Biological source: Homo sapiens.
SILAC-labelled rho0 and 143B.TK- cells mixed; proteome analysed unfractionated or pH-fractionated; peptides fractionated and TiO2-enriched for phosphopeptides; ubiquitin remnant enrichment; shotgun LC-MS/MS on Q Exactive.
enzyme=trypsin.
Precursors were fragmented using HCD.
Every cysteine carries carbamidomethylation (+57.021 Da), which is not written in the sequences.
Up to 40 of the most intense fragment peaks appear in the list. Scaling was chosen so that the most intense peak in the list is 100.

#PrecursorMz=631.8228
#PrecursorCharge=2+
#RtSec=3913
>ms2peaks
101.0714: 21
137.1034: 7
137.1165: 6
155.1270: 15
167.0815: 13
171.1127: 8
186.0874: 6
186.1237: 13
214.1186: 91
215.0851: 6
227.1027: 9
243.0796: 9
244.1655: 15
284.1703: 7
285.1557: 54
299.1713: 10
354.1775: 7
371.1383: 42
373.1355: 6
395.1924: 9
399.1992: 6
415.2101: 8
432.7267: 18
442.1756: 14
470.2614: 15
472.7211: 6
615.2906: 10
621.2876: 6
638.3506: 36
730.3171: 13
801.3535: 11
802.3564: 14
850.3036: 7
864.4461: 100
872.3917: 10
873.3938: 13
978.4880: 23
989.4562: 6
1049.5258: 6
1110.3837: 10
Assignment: [+43.0058]-GLANPEPAPEPK
Certainty: near certain, 99%
Close rivals: nothing close
Modifications: carbamylation on the N-terminus
Formula: C55H87N15O19
Theoretical neutral mass: 1261.6303 Da
Bonds covered: 6 of 11
Source protein: Protein transport protein Sec16A (SEC16A, O15027)
Position in protein: 2253-2264
Protein's organism: Homo sapiens
Neutral mass: 1261.631 Da
Residues the ladder does not order: G1-L2, P5-E6, P7-A8, P9-E10, P11-K12
Peak labels:
m/z 186.0874: internal AN
m/z 186.1237: a_2
m/z 214.1186: b_2
m/z 227.1027: internal PE
m/z 244.1655: y_2
m/z 285.1557: b_3
m/z 299.1713: internal LAN
m/z 395.1924: internal PEPA
m/z 399.1992: b_4
m/z 432.7267: y_8++
m/z 470.2614: y_4
m/z 621.2876: internal PEPAPE
m/z 638.3506: y_6
m/z 864.4461: y_8
m/z 978.4880: y_9
m/z 1049.5258: y_10